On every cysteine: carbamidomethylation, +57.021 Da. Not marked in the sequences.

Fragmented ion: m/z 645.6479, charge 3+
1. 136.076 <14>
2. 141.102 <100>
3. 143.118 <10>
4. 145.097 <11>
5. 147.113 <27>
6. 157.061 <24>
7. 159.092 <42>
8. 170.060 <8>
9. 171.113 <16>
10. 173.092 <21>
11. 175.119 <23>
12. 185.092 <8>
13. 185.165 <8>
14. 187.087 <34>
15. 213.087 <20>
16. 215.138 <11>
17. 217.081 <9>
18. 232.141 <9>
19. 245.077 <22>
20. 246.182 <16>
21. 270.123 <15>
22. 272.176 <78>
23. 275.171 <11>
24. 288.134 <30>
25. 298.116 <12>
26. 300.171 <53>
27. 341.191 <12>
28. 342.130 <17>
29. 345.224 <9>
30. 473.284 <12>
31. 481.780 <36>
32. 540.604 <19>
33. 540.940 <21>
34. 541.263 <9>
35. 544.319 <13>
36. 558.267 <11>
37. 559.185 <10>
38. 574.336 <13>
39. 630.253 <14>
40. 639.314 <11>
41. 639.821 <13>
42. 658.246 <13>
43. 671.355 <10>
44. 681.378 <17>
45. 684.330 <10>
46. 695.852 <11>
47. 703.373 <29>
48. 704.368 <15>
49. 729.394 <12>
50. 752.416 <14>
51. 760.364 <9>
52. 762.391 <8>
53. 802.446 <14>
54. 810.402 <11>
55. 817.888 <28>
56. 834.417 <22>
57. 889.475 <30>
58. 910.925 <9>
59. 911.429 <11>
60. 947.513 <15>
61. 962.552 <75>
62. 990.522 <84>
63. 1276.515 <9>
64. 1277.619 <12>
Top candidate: EWPDECGVPLAHAQGIR (0.90)
Modified residues: only the fixed ones
Chemical formula: C84H127N25O26S
Error: +5.9 ppm
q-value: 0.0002
Neutral mass: 1933.922 Da
Annotation:
1. 136.076 <14> <unknown>
2. 141.102 <100> <unknown>
3. 143.118 <10> <unknown>
4. 145.097 <11> <unknown>
5. 147.113 <27> <unknown>
6. 157.061 <24> <unknown>
7. 159.092 <42> <Imm-W>
8. 170.060 <8> <unknown>
9. 171.113 <16> <unknown>
10. 173.092 <21> <unknown>
11. 175.119 <23> <y1>
12. 185.092 <8> <unknown>
13. 185.165 <8> <unknown>
14. 187.087 <34> <unknown>
15. 213.087 <20> <unknown>
16. 215.138 <11> <unknown>
17. 217.081 <9> <unknown>
18. 232.141 <9> <unknown>
19. 245.077 <22> <unknown>
20. 246.182 <16> <unknown>
21. 270.123 <15> <unknown>
22. 272.176 <78> <unknown>
23. 275.171 <11> <unknown>
24. 288.134 <30> <a2>
25. 298.116 <12> <b2-H2O>
26. 300.171 <53> <unknown>
27. 341.191 <12> <y6^2+>
28. 342.130 <17> <int PDE>
29. 345.224 <9> <y3>
30. 473.284 <12> <y4>
31. 481.780 <36> <y9^2+>
32. 540.604 <19> <y15^3+>
33. 540.940 <21> <y15^3+ isotope>
34. 541.263 <9> <unknown>
35. 544.319 <13> <y5>
36. 558.267 <11> <unknown>
37. 559.185 <10> <int PDECG>
38. 574.336 <13> <unknown>
39. 630.253 <14> <unknown>
40. 639.314 <11> <unknown>
41. 639.821 <13> <unknown>
42. 658.246 <13> <int PDECGV>
43. 671.355 <10> <unknown>
44. 681.378 <17> <y6>
45. 684.330 <10> <unknown>
46. 695.852 <11> <y13-NH3^2+>
47. 703.373 <29> <unknown>
48. 704.368 <15> <y13^2+>
49. 729.394 <12> <unknown>
50. 752.416 <14> <y7>
51. 760.364 <9> <unknown>
52. 762.391 <8> <unknown>
53. 802.446 <14> <unknown>
54. 810.402 <11> <y15^2+>
55. 817.888 <28> <unknown>
56. 834.417 <22> <unknown>
57. 889.475 <30> <unknown>
58. 910.925 <9> <unknown>
59. 911.429 <11> <unknown>
60. 947.513 <15> <unknown>
61. 962.552 <75> <y9>
62. 990.522 <84> <unknown>
63. 1276.515 <9> <unknown>
64. 1277.619 <12> <unknown>

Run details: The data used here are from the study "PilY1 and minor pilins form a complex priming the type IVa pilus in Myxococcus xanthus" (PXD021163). Sample from Myxococcus xanthus DK 1622. Conditions of this sample: strain: DK1622 derivative. The protease here was trypsin. Run on Q Exactive.